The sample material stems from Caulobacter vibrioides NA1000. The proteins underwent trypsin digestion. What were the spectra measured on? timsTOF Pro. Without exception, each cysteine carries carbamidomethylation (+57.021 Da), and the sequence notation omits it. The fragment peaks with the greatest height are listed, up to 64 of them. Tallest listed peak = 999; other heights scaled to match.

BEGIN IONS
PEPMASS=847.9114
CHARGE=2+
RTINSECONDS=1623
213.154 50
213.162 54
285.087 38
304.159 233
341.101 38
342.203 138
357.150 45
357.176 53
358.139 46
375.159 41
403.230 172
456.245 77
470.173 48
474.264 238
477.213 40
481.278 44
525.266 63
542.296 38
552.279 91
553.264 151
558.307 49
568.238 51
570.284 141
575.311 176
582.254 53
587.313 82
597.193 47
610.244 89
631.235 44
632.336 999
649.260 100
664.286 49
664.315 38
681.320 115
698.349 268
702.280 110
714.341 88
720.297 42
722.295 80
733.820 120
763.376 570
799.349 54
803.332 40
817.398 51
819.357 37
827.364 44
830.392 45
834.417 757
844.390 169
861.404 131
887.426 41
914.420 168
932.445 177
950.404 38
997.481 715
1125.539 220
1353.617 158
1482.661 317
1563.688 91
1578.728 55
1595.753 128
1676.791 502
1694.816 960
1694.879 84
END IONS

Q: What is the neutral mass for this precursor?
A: Take the m/z, subtract 1.00728, multiply what remains by 2, and you get 1693.808 Da.

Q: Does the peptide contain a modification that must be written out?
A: No modifications to list.

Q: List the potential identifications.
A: VIENNQYAMGTAVER
Assignment confidence: firm
Other candidates: -

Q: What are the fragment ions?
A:
632.336 → y6
1694.816 → p
834.417 → y8
997.481 → y9
763.376 → y7
1482.661 → y13
698.349 → b6
474.264 → y4
304.159 → y2
1125.539 → y10
932.445 → b8
575.311 → y5
403.230 → y3
844.390 → b7-17
914.420 → b8-18
1353.617 → y12
553.264 → b5-17
570.284 → b5
342.203 → b3
861.404 → b7
1595.753 → y14
681.320 → b6-17
552.279 → b5-18
456.245 → b4
1578.728 → y14-17
213.162 → b2
357.176 → int(IEN)
817.398 → y8-17
357.150 → int(NNQ)
477.213 → int(NQYA)
542.296 → a5

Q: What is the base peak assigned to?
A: m/z 632.336, ion y6, the last 6 residues (GTAVER), charge 1+.